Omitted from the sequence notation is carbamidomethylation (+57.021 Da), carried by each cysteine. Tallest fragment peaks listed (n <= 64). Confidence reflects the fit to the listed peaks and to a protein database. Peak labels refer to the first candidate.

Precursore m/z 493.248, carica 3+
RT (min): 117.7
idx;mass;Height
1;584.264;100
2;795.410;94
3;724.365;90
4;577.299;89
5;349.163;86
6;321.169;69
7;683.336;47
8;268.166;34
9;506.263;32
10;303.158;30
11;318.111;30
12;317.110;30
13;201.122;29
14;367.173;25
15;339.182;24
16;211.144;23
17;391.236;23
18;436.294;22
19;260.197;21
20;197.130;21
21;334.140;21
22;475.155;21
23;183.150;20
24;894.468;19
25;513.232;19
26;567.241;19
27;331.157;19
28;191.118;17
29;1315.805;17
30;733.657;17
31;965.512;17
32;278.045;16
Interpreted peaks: y(2) +LK at 260.197, y(3) +M at 391.236, y(4) +D at 506.263, y(5) +A at 577.299, y(6) +F at 724.365, y(7) +A at 795.410, y(8) +V at 894.468, y(9) +A at 965.512, b(3) +SND at 317.110, b(5) +PV at 513.232, b(6) +A at 584.264, b(7) +V at 683.336, b(6)-NH3 at 567.241, PV internal at 197.130, PVA internal at 268.166, ADM internal at 318.111, FAD internal at 334.140
Top hit: SNDPVAVAFADMLK, probability 0.99
PTMs: none
Molecular formula: C65H104N16O21S
Explained intensity: 62%
Cleavages seen: 9 of 13
Precursor neutral mass: 1476.722 Da
Residues whose order the peaks leave open: S1-D3, P4-V5, L13-K14

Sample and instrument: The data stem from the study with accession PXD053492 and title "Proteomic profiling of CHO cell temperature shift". Species sampled: Cricetulus griseus. Experimental condition: strain: CHO-K1 (monoclonal antibody producing); material: cells; medium: SFM-II; treatment: 37 °C (no shift). Enzyme used for proteolysis: trypsin. Setup: Orbitrap Eclipse, HCD.